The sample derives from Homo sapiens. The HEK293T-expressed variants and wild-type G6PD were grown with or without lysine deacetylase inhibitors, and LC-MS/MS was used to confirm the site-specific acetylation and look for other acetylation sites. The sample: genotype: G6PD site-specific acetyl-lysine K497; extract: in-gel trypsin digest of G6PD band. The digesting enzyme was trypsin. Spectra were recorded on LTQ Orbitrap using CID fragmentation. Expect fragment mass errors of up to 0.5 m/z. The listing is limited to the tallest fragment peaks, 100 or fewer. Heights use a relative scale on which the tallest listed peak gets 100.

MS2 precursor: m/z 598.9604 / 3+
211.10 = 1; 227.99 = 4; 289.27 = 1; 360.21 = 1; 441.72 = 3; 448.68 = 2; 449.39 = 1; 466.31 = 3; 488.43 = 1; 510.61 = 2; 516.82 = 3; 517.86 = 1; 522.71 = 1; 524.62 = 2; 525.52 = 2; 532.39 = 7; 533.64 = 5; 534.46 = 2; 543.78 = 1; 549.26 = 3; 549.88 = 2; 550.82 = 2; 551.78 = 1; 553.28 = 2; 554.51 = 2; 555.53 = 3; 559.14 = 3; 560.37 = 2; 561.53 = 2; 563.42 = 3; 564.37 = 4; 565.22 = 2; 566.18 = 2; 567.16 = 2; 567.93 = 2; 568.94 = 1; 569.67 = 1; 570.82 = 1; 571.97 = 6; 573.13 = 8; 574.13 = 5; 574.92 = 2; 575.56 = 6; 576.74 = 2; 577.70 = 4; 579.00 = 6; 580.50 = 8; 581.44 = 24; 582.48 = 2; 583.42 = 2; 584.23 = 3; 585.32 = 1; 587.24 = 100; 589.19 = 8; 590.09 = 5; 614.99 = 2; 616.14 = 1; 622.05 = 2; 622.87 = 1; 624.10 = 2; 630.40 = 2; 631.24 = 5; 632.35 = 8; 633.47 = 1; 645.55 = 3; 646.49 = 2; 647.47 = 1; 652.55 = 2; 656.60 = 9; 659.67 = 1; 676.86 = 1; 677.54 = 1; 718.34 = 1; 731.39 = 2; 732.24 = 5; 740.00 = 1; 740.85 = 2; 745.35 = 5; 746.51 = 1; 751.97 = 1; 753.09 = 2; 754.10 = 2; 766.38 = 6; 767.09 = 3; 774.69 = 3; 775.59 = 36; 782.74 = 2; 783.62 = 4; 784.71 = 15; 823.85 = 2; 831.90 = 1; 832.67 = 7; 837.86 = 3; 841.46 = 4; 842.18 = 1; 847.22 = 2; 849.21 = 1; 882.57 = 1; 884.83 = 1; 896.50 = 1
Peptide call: LNSH[Oxidation]M[Oxidation]NALHLGSQANR [0.70]
Measured neutral mass: 1793.859 Da
Ion assignments: 441.72 y8++; 587.24 a5+; 632.35 y6+; 633.47 y6+ iso1; 740.85 y13++; 775.59 y14-H2O++; 784.71 y14++; 841.46 y15++